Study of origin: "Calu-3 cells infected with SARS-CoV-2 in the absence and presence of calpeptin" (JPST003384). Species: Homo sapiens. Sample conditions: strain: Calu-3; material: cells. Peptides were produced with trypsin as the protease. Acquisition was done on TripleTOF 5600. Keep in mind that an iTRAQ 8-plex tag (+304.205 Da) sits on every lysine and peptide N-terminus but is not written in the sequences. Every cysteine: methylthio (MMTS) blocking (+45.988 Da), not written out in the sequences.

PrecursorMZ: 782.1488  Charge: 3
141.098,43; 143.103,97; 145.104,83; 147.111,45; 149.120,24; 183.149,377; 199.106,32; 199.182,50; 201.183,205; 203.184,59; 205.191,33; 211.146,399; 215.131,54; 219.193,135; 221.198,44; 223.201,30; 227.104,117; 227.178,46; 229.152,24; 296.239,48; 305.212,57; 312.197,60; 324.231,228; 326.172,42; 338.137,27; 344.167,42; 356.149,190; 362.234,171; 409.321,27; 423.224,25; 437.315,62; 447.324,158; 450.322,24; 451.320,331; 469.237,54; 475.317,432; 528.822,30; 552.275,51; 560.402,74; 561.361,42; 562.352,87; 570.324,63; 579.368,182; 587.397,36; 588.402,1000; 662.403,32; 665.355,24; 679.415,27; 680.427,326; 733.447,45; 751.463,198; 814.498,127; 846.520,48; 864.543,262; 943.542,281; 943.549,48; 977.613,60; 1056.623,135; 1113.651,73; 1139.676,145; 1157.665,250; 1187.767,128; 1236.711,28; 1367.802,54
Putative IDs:
  GLLPEELTPLILATQK, probability 99%
Modified residues: only the fixed ones
Formula: C94[13C]14H186N24[15N]2O30
Precursor error: +0.3 ppm
Matched intensity: 72%
Backbone bonds with an ion: 13 of 15
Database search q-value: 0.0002
Source protein: Electron transfer flavoprotein subunit alpha, mitochondrial (ETFA, P13804)
Residues: 86-101
Organism: Homo sapiens
Precursor neutral mass: 2343.425 Da
Residues the ladder does not order: P4-E5, P9-L10
Peak labels: 183.149 = int LP-CO, 199.106 = int TP, 211.146 = int LP, 227.104 = int PE, 305.212 = tag ion, 362.234 = b1, 437.315 = int PLIL, 447.324 = a2, 451.320 = y1, 475.317 = b2, 560.402 = a3, 562.352 = y2-NH3, 579.368 = y2, 588.402 = b3, 662.403 = y3-H2O, 680.427 = y3, 733.447 = y4-H2O, 751.463 = y4, 814.498 = b5, 846.520 = y5-H2O, 864.543 = y5, 943.542 = b6, 977.613 = y6, 1056.623 = b7, 1139.676 = b8-H2O, 1157.665 = b8, 1187.767 = y8, 1236.711 = b9-H2O, 1367.802 = b10